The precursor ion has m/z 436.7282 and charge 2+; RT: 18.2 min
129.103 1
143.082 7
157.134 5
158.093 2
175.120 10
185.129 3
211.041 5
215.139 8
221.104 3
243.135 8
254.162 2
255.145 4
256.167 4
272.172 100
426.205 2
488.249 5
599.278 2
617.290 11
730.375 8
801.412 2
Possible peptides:
#1 AALETDPR (99%)
Formula: C36H61N11O14
Calculated monoisotopic mass: 871.4399 Da
Precursor mass error: +2.2 ppm
Matched intensity: 94%
Bond coverage: 6 of 7
From protein: Imidazoleglycerol-phosphate dehydratase (hisB, Q57AH7)
Location: 181-188
Protein's organism: Brucella abortus
Precursor neutral mass: 871.442 Da
Ions assigned: y1 at 175.120, y2 at 272.172, y4 at 488.249, y5 at 617.290, y6 at 730.375, y7 at 801.412, b2 at 143.082, b3 at 256.167, y1-NH3 at 158.093, y2-H2O at 254.162, y2-NH3 at 255.145, y5-H2O at 599.278, internal AL-CO at 157.134, internal AL at 185.129, internal LE-CO at 215.139, internal LE at 243.135

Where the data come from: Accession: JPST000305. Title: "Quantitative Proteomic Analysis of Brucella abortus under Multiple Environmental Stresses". The sample is from Brucella abortus. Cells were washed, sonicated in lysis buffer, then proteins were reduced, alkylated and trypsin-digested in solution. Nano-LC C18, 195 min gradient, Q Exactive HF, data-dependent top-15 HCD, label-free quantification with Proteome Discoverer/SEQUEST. Conditions of this sample: strain: 104-M; material: cells. Protease: trypsin.